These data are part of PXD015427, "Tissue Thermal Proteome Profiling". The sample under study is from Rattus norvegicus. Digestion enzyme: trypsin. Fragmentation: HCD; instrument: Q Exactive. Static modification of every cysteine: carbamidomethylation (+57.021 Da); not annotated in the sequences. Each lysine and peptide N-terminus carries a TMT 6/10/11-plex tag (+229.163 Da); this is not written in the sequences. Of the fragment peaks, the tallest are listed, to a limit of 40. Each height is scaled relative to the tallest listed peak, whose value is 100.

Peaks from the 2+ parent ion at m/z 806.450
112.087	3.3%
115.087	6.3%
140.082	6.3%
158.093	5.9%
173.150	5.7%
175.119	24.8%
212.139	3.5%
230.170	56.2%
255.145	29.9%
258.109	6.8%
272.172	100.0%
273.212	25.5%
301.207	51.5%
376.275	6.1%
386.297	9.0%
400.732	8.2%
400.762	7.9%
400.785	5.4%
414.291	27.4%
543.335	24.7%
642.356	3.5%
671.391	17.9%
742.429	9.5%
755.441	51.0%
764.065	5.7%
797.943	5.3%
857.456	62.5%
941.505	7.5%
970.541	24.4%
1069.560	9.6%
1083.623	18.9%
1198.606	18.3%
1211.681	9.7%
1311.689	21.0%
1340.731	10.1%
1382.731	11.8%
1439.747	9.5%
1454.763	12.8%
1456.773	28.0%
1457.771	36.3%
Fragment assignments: 112.087: imm R-NH3; 158.093: y1-NH3; 175.119: y1; 230.170: intact tag; 255.145: y2-NH3; 258.109: internal EQ; 272.172: y2; 273.212: a1; 301.207: b1; 386.297: a2; 414.291: b2; 543.335: b3; 642.356: y5; 671.391: b4; 742.429: b5; 755.441: y6; 797.943: prec-NH3 2+; 857.456: b6; 941.505: y8; 970.541: b7; 1069.560: y9; 1083.623: b8; 1198.606: y10; 1211.681: b9; 1311.689: y11; 1340.731: b10
Rank 1: AIEQADLLQEPR (99%)
Modified residues: only the fixed ones; Theoretical neutral mass: 1610.8831 Da; Cleavages seen: 11 of 11; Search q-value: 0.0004; Protein match: AP complex subunit sigma (Ap1s2, A0ABK0KYW8); Protein positions: 133-144; Organism: Rattus norvegicus; Precursor neutral mass: 1610.885 Da; Residues whose order the peaks leave open: none